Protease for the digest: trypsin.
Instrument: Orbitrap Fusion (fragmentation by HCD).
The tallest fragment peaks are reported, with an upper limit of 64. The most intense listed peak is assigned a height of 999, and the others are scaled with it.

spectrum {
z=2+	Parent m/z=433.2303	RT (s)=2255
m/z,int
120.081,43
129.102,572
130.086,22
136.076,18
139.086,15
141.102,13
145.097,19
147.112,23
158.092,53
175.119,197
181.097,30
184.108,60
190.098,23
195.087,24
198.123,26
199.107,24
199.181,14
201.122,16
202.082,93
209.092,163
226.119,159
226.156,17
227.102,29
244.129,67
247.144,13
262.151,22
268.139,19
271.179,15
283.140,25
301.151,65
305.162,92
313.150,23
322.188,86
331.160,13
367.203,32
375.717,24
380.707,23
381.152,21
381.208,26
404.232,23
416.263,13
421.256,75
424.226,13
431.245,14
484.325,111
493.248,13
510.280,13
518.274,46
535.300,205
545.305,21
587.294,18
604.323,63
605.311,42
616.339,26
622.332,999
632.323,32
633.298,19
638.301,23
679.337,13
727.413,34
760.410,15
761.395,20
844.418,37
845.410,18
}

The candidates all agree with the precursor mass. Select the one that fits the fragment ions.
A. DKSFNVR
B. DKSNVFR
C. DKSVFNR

The answer is DKSNVFR, option B. The b and y ions that match come to 6 for A, 8 for B and 6 for C.

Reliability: confident, 99%
What each peak is: imm. F = 120.08; y1-17 = 158.09; y1 = 175.12; internal SN = 202.08; b2-18 = 226.12; b2-17 = 227.10; b2 = 244.13; internal VF = 247.14; internal SNV-18 = 283.14; internal SNV = 301.15; y2-17 = 305.16; b3-18 = 313.15; y2 = 322.19; b3 = 331.16; y6-17(2+) = 367.20; y6(2+) = 375.72; y3-17 = 404.23; y3 = 421.26; precursor-18(2+) = 424.23; y4-17 = 518.27; y4 = 535.30; y5-18 = 604.32; y5-17 = 605.31; y5 = 622.33